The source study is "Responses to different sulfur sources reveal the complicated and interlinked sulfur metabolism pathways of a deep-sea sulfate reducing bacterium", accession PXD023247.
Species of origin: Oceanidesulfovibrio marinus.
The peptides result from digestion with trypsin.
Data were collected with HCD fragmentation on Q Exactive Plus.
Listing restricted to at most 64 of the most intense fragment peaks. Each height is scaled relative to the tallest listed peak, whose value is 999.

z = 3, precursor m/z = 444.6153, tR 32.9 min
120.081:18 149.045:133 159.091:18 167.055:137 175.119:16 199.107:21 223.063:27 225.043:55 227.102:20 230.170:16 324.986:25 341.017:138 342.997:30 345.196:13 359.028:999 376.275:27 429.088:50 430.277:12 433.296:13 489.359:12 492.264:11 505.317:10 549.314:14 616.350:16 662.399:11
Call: (+229.16)-IDSAVQIK(+229.16)
How sure: 0.90
Molecular formula: C54[13C]8H108N12[15N]2O17 | Calculated mass: 1330.8226 Da | Intensity explained: 4% | Observed mass: 1330.824 Da | Residues the ladder does not order: I1-A4, V5-Q6
Ion assignments: {"y1": 376.275, "y2": 489.359, "b4": 616.350, "intact tag": 230.170}